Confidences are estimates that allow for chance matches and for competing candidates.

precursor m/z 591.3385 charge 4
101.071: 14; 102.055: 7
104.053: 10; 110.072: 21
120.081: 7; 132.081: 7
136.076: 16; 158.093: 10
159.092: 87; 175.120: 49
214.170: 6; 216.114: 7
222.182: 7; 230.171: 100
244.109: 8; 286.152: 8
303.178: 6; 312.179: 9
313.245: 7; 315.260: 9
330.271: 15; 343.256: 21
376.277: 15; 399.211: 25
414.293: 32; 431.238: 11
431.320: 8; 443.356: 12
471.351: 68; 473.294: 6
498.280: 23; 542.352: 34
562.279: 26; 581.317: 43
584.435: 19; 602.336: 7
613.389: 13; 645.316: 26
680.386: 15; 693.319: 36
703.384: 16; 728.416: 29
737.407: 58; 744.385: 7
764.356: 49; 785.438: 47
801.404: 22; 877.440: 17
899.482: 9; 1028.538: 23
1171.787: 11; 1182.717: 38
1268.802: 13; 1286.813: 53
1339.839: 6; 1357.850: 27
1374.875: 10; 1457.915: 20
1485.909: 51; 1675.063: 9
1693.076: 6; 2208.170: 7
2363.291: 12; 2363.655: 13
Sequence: K(tmt)LLTEK(tmt)DAQIAMMQQR
Estimated probability: 95%
Lower-ranked matches: none in contention
Formula: C96[13C]8H182N26[15N]2O29S2
Calculated monoisotopic mass: 2361.3278 Da
Precursor mass error: -1.2 ppm
Bonds covered: 12 of 15
Precursor neutral mass: 2361.325 Da
Peak labels: 230.171 intact tag; 471.351 b2+; 1286.813 b7+; 1485.909 b9+; 764.356 y6+; 175.120 y1+; 693.319 y5+; 1357.850 b8+; 562.279 y4+; 1457.915 a9+; 584.435 b3+; 877.440 y7+; 703.384 int. TEK(tmt)D; 330.271 a1+; 101.071 imm Q; 1268.802 b7-H2O+; 443.356 a2+; 431.238 y3+; 1171.787 b6+; 104.053 imm M; 158.093 y1-NH3+; 286.152 y2-NH3+; 602.336 int. EK(tmt)D; 102.055 imm E; 1339.839 b8-H2O+; 303.178 y2+

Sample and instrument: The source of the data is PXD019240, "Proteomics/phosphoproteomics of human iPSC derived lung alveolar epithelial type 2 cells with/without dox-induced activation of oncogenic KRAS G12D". organism=Homo sapiens. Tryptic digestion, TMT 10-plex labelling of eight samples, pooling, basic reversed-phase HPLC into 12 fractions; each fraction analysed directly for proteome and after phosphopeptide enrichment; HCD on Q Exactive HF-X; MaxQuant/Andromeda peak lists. Peptides were produced with trypsin as the protease. Data acquired on Q Exactive HF-X. These are deconvoluted peaks, so an ion of higher charge, the precursor included, can appear at its 1+ m/z.